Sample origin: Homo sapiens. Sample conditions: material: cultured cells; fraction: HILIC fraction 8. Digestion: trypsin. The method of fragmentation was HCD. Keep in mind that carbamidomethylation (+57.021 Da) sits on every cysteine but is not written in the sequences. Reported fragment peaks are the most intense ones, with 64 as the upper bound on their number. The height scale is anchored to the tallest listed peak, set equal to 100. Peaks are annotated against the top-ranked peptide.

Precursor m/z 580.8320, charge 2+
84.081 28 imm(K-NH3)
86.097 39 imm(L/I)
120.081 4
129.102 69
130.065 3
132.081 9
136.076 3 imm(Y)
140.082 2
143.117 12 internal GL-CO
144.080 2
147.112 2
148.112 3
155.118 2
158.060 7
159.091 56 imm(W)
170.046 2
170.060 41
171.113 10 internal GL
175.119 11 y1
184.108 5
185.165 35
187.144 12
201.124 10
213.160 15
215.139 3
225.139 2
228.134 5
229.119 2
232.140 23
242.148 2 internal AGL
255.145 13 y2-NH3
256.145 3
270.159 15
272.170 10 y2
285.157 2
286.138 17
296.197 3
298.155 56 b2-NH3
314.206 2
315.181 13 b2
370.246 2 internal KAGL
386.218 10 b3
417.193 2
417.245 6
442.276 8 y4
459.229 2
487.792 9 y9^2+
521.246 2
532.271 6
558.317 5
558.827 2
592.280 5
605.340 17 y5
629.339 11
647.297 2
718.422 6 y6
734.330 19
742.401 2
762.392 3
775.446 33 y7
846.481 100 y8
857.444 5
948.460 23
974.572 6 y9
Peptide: WKAGLYGLPR (almost certain, 99%)
Chemical formula: C56H85N15O12; Calculated monoisotopic mass: 1159.6502 Da; Mass error: -0.7 ppm; From protein: Fatty acid synthase (FASN, P49327); Precursor neutral mass: 1159.649 Da